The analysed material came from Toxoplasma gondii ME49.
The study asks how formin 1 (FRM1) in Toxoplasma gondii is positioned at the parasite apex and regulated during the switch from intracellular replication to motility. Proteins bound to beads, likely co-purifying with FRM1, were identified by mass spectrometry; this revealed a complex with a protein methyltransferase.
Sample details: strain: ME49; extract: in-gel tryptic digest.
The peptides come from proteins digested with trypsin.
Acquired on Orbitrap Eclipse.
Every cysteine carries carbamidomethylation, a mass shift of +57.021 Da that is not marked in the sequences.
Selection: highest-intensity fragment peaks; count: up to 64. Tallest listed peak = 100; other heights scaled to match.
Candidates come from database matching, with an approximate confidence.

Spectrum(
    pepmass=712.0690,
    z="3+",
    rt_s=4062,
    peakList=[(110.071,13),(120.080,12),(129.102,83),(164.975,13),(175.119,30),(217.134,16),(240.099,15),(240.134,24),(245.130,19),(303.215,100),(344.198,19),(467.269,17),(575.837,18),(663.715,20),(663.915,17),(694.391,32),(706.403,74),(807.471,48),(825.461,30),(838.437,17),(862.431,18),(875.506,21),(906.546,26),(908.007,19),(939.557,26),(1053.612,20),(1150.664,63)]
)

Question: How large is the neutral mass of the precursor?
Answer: Result 2133.185 Da; calc: (m/z − 1.00728) × 3.

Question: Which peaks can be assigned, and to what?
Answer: y1 +R 175.119, y2 +K 303.215, y5 +LYD 694.391, y6 +L 807.471, y7 +V 906.546, y8 +F 1053.612, y9 +P 1150.664, y9²⁺ 575.837, y13²⁺ 825.461, b2-H2O 240.099, b4-H2O 467.269, b7-H2O 838.437, precursor-NH3³⁺ 706.403, int(PF-CO) 217.134, int(PF) 245.130, int(PFV) 344.198, imm(F) 120.080

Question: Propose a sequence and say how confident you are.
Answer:
- EQKVELEKPFVLLYDKR, 99%